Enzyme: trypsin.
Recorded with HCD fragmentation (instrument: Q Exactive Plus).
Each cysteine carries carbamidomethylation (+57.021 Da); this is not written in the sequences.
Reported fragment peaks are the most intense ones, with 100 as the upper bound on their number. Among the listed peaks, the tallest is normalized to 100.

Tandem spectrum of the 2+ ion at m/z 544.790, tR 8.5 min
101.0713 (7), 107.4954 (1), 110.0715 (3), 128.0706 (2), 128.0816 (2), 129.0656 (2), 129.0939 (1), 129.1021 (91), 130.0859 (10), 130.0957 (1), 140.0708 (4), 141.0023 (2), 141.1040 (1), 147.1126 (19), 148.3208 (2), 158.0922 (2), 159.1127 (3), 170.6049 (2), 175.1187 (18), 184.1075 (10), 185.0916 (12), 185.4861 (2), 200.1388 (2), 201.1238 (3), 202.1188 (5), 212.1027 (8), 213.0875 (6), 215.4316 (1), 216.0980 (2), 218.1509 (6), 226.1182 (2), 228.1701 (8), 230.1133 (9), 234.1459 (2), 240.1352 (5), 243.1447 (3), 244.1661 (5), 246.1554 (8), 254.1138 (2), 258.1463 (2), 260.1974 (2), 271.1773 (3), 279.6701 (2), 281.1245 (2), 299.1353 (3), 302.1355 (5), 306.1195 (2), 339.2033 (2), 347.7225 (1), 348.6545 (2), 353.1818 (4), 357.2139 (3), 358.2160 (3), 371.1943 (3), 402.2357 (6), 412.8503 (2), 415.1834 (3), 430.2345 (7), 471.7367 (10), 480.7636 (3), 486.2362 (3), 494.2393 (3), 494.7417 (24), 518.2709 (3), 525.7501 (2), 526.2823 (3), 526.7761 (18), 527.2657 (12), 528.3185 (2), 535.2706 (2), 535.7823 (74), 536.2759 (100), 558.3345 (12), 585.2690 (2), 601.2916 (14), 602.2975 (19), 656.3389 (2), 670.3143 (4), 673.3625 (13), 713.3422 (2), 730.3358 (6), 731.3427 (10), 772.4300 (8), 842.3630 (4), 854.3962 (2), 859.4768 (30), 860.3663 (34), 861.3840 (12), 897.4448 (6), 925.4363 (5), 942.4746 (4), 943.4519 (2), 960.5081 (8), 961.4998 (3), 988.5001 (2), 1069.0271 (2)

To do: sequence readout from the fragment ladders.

Precursor record: m/z 544.790 | charge 2+ | neutral mass 1087.565 Da.

The y series goes from the C-terminus, and its starting value is water plus a proton (19.018):
y1 147.1126: +128.0948 = K
y2 218.1509: +71.0383 = A
y4 402.2357: +184.0848 = a gap consistent with P + S
y5 558.3345: +156.0988 = R
y6 673.3625: +115.0280 = D
y7 772.4300: +99.0675 = V
y8 859.4768: +87.0468 = S
y9 960.5081: +101.0313 = T
What is left from the last y ion to MH+: 128.06 = Q

b-ion ladder, read starting at the N-terminus, from a single proton (1.007):
b2 230.1133: +229.1060 = a gap consistent with Q + T
b ion 942.4746: +712.3613 = a gap (residues unknown)
The gap from the last b ion to the whole peptide (MH+, less water) is 128.09, which corresponds to K

What the steps support is QTSVDR[gap 184.0848]AK; they leave the rest open.

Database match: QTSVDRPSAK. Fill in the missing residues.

Gap 184.0848 -> PS (184.085)
The whole peptide comes to 1087.562 Da, against 1087.565 measured.

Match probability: 0.99
Ions assigned: 147.1126 -> y1, 218.1509 -> y2, 402.2357 -> y4, 558.3345 -> y5, 279.6701 -> y5++, 673.3625 -> y6, 772.4300 -> y7, 859.4768 -> y8, 430.2345 -> y8++, 960.5081 -> y9, 480.7636 -> y9++, 230.1133 -> b2, 942.4746 -> b9, 471.7367 -> b9++, 129.1021 -> y1-H2O, 130.0859 -> y1-NH3, 200.1388 -> y2-H2O, 201.1238 -> y2-NH3, 656.3389 -> y6-NH3, 212.1027 -> b2-H2O, 213.0875 -> b2-NH3, 299.1353 -> b3-H2O, 670.3143 -> b6-NH3, 854.3962 -> b8-NH3, 925.4363 -> b9-NH3, 101.0713 -> a1, 202.1188 -> a2, 535.7823 -> precursor-H2O++, 536.2759 -> precursor-NH3++, 185.0916 -> int PS, 302.1355 -> int SVD